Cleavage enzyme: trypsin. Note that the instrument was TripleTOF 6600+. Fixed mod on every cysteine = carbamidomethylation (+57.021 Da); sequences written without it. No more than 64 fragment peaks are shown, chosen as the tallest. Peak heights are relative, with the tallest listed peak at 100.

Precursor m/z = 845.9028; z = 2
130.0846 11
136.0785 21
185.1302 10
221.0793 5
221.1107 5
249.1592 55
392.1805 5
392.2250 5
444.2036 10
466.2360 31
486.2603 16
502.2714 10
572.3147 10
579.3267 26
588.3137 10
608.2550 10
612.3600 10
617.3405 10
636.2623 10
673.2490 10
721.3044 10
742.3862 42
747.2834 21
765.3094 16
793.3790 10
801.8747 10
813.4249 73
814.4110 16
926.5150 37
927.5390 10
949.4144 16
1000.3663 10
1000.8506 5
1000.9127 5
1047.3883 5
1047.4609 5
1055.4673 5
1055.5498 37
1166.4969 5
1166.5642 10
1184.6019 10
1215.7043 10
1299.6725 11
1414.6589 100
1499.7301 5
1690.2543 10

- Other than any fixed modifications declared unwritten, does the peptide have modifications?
  Modifications to report: none.

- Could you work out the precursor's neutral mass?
  From (m/z − 1.00728) × 2 we get 1689.791 Da.

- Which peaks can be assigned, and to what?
  y3 +YQR = 466.2360, y4 +I = 579.3267, y5 +Y = 742.3862, y6 +A = 813.4249, y7 +L = 926.5150, y8 +E = 1055.5498, y9 +E = 1184.6019, y11 +DD = 1414.6589, b3 +YID = 392.1805, b5 +DE = 636.2623, b8 +ELA = 949.4144, y9-H2O = 1166.5642, b6-H2O = 747.2834, a2 = 249.1592, a5 = 608.2550, int LA = 185.1302, immonium Y = 136.0785

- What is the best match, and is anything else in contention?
  - YIDDEELAYIYQR 0.99

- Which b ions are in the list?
  b3, b5 and b8.

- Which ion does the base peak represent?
  m/z 1414.6589 is due to y11, that is, the last 11 residues (DDEELAYIYQR), charge 1+.

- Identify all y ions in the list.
  y3, y4, y5, y6, y7, y8, y9 and y11.